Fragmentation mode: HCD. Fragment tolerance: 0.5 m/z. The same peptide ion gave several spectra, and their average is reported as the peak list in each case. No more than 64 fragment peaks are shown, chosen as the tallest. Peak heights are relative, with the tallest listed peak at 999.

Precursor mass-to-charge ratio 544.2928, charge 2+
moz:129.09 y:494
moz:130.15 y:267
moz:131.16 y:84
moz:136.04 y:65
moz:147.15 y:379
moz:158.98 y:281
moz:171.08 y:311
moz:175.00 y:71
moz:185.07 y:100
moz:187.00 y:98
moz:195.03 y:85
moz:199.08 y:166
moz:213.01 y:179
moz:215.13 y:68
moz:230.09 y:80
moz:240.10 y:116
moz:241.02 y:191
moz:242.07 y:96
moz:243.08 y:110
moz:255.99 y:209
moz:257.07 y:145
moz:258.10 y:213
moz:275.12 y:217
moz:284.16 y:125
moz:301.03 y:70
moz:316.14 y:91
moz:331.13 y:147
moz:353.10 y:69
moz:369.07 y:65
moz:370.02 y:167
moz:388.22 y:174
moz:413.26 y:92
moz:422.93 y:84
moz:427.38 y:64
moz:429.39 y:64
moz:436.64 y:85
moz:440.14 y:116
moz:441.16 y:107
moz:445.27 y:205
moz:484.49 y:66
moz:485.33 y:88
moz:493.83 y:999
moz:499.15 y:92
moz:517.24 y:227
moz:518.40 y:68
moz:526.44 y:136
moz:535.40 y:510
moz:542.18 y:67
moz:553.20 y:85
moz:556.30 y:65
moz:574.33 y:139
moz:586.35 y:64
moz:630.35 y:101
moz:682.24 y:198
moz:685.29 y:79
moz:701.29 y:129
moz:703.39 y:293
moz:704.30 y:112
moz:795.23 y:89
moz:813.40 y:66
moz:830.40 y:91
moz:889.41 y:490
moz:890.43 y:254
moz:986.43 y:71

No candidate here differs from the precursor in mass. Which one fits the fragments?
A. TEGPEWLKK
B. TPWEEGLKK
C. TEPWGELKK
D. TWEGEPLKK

(B)
b and y ions with a match: 9 for A, 11 for B, 9 for C and 8 for D.

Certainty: 99%
Fragment annotation:
  493.83 y8^2+
  535.40 parent-H2O^2+
  129.09 y1-H2O
  889.41 y7
  147.15 y1
  171.08 a2
  703.39 y6
  158.98 immonium W
  890.43 y7 isotope
  275.12 y2
  258.10 y2-NH3
  445.27 y4
  682.24 b6-H2O
  388.22 y3
  199.08 b2
  574.33 y5
  704.30 y6 isotope
  685.29 y6-H2O
  986.43 y8
  813.40 b7
  556.30 y5-H2O